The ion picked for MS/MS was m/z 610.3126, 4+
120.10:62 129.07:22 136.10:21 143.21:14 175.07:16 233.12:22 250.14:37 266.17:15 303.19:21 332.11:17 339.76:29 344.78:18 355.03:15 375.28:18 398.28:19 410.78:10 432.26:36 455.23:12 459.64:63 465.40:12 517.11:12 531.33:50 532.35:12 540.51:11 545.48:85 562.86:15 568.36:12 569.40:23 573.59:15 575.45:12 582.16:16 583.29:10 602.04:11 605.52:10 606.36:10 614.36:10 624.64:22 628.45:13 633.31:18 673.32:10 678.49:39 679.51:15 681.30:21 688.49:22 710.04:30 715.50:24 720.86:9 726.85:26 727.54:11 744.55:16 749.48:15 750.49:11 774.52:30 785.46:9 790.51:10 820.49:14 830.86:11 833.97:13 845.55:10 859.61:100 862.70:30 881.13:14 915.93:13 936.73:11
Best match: LFHGLFGSADQKEGMAAFVEKR
Confidence in the match: 99%
Theoretical neutral mass: 2437.2212 Da
Matched intensity: 44%
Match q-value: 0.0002
Observed mass: 2437.221 Da
Stretches of unproven order: L1-H3, A9-Q11, K12-M15
Fragment ions:
175.07 y1 +R
303.19 y2 +K
432.26 y3 +E
531.33 y4 +V
678.49 y5 +F
749.48 y6 +A
820.49 y7 +A
633.31 y11++
790.51 y14++ +ADQ
833.97 y15++ +S
862.70 y16++ +G
398.28 b3 +LFH
455.23 b4 +G
568.36 b5 +L
715.50 b6 +F
859.61 b8 +GS
845.55 b16++
881.13 b17++ +A
233.12 a2
624.64 y17+++ or y11-H2O++
744.55 b14++ or a7
120.10 immonium F
532.35 y4 isotope
679.51 y5 isotope

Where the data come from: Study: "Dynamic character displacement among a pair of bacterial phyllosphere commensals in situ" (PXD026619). The study's record names Rhizobium sp. Leaf68 and Sphingomonas sp. Leaf257. Digestion protease: trypsin. The mass spectrometer used was Orbitrap Fusion, with HCD as the fragmentation method. Expect fragment mass errors of up to 0.5 m/z.